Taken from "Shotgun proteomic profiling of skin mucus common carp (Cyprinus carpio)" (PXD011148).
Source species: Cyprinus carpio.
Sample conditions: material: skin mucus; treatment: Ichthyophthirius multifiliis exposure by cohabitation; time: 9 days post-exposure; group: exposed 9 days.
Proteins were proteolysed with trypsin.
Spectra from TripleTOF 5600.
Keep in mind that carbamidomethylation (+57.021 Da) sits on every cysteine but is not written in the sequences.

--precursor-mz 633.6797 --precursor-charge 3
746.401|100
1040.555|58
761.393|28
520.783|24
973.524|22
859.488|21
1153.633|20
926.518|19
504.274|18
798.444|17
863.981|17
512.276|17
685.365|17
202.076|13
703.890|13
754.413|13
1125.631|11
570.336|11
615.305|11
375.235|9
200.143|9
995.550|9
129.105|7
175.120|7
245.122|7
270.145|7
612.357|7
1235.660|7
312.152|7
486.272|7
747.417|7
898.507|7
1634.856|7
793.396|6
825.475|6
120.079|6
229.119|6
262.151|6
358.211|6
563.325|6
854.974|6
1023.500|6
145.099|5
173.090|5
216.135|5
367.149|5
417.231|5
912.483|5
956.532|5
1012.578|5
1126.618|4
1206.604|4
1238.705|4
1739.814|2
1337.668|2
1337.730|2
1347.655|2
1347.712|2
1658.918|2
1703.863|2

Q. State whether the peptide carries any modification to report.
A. No modification to report.

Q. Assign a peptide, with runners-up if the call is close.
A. TAQLRDLQNIIEEISR (very high)

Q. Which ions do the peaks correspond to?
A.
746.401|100 y6+
1040.555|58 b9+
761.393|28 ?
520.783|24 b9++
973.524|22 y8+
859.488|21 y7+
1153.633|20 b10+
926.518|19 b8+
504.274|18 y4+
798.444|17 b7+
863.981|17 y14++
512.276|17 ?
685.365|17 b6+
202.076|13 ?
703.890|13 ?
754.413|13 ?
1125.631|11 a10+
570.336|11 b5+
615.305|11 y5-H2O+
375.235|9 y3+
200.143|9 ?
995.550|9 ?
129.105|7 ?
175.120|7 y1+
245.122|7 y2-NH3+
270.145|7 ?
612.357|7 ?
1235.660|7 ?
312.152|7 ?
486.272|7 y4-H2O+
747.417|7 ?
898.507|7 a8+
1634.856|7 ?
793.396|6 ?
825.475|6 ?
120.079|6 ?
229.119|6 internal DL
262.151|6 y2+
358.211|6 y3-NH3+
563.325|6 ?
854.974|6 y14-H2O++
1023.500|6 ?
145.099|5 a2+
173.090|5 b2+
216.135|5 ?
367.149|5 ?
417.231|5 ?
912.483|5 ?
956.532|5 ?
1012.578|5 ?
1126.618|4 ?
1206.604|4 ?
1238.705|4 ?
1739.814|2 ?
1337.668|2 ?
1337.730|2 ?
1347.655|2 ?
1347.712|2 ?
1658.918|2 ?
1703.863|2 ?

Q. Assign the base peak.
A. mz=746.401; ion=y6+; description=the last 6 residues (IEEISR), charge 1+

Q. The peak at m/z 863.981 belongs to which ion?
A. The signal at m/z 863.981 is annotated y14++: the last 14 residues (QLRDLQNIIEEISR), charge 2+.